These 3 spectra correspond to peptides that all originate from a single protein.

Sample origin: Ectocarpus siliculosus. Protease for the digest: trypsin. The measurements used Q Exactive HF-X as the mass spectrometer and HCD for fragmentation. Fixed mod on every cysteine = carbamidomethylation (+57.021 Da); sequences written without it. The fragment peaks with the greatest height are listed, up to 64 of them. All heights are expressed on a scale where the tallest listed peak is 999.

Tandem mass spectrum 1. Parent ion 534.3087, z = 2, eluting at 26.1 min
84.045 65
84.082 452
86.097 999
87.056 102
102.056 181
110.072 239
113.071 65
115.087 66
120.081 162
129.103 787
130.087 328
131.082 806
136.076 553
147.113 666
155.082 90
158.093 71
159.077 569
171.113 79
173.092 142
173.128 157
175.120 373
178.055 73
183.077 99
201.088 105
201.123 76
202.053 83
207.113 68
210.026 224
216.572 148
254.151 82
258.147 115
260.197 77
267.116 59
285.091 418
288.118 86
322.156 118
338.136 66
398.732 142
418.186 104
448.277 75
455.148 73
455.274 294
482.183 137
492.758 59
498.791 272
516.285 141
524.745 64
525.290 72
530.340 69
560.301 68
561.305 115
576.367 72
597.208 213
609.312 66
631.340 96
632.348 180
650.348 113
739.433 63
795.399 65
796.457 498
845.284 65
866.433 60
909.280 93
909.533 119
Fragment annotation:
- 147.113: y1 +K
- 260.197: y2 +I
- 448.277: y4 +ST
- 576.367: y5 +K
- 739.433: y6 +Y
- 796.457: y7 +G
- 398.732: y7++
- 909.533: y8 +L
- 455.274: y8++
- 498.791: y9++ +S
- 159.077: b2 +AS
- 129.103: y1-H2O
- 130.087: y1-NH3
- 254.151: b3-H2O
- 131.082: a2
- 171.113: LG internal
- 173.128: SL-CO internal
- 201.123: SL internal
- 258.147: SLG internal
- 84.082: imm(K-NH3)
- 86.097: imm(L/I)
- 136.076: imm(Y)
ID: ASLGYKSTIK
Certainty: confident

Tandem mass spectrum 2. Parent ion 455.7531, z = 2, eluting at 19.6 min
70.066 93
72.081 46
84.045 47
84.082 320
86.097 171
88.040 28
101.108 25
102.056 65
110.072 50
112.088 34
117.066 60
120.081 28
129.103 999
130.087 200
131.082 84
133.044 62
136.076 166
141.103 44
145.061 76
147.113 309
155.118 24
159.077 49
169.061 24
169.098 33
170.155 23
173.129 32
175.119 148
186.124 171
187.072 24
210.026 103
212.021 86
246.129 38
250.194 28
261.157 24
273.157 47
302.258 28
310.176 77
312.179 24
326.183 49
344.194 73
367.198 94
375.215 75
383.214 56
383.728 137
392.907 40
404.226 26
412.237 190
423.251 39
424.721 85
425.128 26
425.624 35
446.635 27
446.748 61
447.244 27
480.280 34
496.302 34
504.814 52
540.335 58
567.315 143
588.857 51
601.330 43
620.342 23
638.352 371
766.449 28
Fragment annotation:
- 147.113: y1 +K
- 310.176: y2 +Y
- 367.198: y3 +G
- 480.280: y4 +L
- 567.315: y5 +S
- 638.352: y6 +A
- 766.449: y7 +K
- 383.728: y7++
- 412.237: y8++ +G
- 145.061: b2 +SG
- 273.157: b3 +K
- 344.194: b4 +A
- 601.330: b7 +SLG
- 129.103: y1-H2O
- 130.087: y1-NH3
- 620.342: y6-H2O
- 375.215: y7-NH3++
- 326.183: b4-H2O
- 117.066: a2
- 446.748: parent-H2O++
- 447.244: parent-NH3++
- 131.082: AS-CO internal
- 159.077: AS internal
- 186.124: GK internal
- 84.082: imm(K-NH3)
- 86.097: imm(L/I)
- 101.108: imm(K)
- 136.076: imm(Y)
ID: SGKASLGYK
Certainty: confident

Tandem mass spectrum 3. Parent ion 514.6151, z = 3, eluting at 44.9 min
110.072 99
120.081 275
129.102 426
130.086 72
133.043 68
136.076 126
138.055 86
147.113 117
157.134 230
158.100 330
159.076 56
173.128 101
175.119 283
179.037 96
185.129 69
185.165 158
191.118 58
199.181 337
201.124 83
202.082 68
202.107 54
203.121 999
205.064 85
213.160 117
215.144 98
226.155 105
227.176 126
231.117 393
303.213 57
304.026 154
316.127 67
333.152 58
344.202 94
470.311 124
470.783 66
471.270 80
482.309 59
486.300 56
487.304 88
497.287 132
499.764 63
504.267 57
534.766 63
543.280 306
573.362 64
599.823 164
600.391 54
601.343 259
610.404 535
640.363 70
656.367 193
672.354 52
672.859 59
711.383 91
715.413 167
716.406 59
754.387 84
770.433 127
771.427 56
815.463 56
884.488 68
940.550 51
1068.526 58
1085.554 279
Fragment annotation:
- 147.113: y1 +K
- 303.213: y2 +R
- 610.404: y5 +PPL
- 770.433: y6 +C
- 499.764: y8++ +NN
- 1085.554: y9 +S
- 543.280: y9++
- 599.823: y10++ +I
- 656.367: y11++ +L
- 231.117: b2 +MV
- 344.202: b3 +L
- 129.102: y1-H2O
- 130.086: y1-NH3
- 1068.526: y9-NH3
- 534.766: y9-NH3++
- 754.387: b7-H2O
- 203.121: a2
- 316.127: SNN internal
- 133.043: imm(C(cam))
ID: MVLISNNCPPLRK
Certainty: confident

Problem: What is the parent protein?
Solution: Ribosomal protein rpl30 (Esi_0043_0146, D8LN84).

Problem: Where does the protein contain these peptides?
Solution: SGKASLGYK (24-32), ASLGYKSTIK (27-36), MVLISNNCPPLRK (45-57).

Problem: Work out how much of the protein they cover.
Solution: 26/111 residues (23%).